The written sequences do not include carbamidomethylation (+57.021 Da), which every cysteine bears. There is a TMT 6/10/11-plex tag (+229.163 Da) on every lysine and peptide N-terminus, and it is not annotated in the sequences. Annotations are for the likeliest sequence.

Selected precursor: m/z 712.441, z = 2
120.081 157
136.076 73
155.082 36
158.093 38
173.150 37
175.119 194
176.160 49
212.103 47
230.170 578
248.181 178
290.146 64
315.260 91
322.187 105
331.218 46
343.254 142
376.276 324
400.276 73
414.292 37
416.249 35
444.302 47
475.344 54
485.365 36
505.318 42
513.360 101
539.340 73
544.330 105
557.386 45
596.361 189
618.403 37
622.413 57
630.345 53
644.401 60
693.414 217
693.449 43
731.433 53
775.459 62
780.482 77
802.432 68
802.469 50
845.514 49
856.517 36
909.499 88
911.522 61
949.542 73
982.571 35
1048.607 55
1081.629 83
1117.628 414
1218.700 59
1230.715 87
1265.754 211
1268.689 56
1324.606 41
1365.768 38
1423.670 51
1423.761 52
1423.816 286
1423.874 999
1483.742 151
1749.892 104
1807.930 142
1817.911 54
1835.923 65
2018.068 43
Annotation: 376.28 -> y1 | 475.34 -> y2 | 622.41 -> y3 | 693.45 -> y4 | 780.48 -> y5 | 911.52 -> y6 | 1081.63 -> y8 | 343.25 -> b1 | 400.28 -> b2 | 513.36 -> b3 | 644.40 -> b4 | 731.43 -> b5 | 802.47 -> b6 | 949.54 -> b7 | 1048.61 -> b8 | 315.26 -> a1 | 485.37 -> a3 | 1423.87 -> prec | 120.08 -> F immonium | 230.17 -> tag ion
Possible identities:
#1 LGLMSAFVK: 99%
Formula: C61[13C]8H116N12[15N]2O15S | Calculated mass: 1422.8674 Da | Explained intensity: 45% | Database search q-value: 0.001 | Measured neutral mass: 1422.867 Da

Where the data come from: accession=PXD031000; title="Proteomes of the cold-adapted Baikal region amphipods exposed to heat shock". Digestion was done with trypsin. What were the spectra measured on? Q Exactive. Peaks come from MaxQuant's processed lists, in which most multiply charged fragments are given as 1+.